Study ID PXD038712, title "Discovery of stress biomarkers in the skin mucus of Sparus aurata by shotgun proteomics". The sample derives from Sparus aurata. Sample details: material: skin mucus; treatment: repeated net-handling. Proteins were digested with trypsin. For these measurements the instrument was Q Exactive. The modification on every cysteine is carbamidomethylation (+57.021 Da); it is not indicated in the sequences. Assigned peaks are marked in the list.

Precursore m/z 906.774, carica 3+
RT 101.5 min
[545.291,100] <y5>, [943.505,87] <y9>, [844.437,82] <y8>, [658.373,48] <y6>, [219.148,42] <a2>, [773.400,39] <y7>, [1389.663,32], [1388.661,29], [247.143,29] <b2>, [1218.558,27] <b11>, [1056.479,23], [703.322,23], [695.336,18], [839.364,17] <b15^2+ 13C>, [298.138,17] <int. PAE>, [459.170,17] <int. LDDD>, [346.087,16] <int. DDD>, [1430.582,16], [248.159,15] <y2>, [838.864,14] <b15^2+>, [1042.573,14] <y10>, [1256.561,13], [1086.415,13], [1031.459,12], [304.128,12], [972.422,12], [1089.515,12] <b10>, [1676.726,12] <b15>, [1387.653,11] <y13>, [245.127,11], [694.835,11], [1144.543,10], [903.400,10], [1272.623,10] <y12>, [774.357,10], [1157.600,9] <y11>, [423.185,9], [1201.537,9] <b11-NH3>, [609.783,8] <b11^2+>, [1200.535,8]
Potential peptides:
1. VFSEKPANSEELDDDVVADLPAETK (0.99)
Elemental formula: C117H184N28O46 | Calculated monoisotopic mass: 2717.2920 Da | Matched intensity: 70% | Backbone bonds with an ion: 13 of 24 | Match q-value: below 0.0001 | Residues whose order the peaks leave open: V1-F2, S3-E10, P21-E23, T24-K25
Probably mixed in: SSFTPFLQEAPSAEGDK/2 at m/z 905.93, with b4 at 423.185, y7 at 703.322, y8 at 774.357, y9 at 903.400, y10 at 1031.459, y11 at 1144.543, y13 at 1388.661